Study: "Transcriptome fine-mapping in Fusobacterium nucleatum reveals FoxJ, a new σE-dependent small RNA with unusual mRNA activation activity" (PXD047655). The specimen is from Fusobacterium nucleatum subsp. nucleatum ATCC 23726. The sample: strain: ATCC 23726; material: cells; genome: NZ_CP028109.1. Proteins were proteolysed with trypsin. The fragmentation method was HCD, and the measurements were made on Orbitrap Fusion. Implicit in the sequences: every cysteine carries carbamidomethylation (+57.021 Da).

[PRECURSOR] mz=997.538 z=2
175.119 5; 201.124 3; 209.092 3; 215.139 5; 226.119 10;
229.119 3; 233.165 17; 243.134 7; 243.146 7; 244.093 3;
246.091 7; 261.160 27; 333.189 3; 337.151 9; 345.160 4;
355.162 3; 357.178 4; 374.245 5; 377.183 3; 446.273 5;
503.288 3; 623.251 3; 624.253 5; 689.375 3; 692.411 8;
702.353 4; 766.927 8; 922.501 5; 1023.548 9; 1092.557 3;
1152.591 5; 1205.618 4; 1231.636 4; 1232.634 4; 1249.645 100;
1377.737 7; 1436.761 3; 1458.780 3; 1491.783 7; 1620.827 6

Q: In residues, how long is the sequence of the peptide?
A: Number of residues: 17.

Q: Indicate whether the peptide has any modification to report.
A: No, none to report.

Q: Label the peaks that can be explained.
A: 175.119 -> y1; 333.189 -> y3; 446.273 -> y4; 692.411 -> y6; 922.501 -> y8; 1023.548 -> y9; 1152.591 -> y10; 1249.645 -> y11; 1377.737 -> y12; 689.375 -> y12^2; 1491.783 -> y13; 1620.827 -> y14; 261.160 -> b2; 374.245 -> b3; 503.288 -> b4; 1231.636 -> y11-H2O; 233.165 -> a2; 215.139 -> int. LT; 243.134 -> int. IE; 243.146 -> int. NK; 244.093 -> int. EN; 357.178 -> int. IEN; 1232.634 -> y11-H2O+i

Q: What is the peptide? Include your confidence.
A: FLIENKPETTEFVLTGR
Confidence: confident, 99%

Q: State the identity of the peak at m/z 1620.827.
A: What appears at m/z 1620.827 is y14, namely the last 14 residues (ENKPETTEFVLTGR), charge 1+.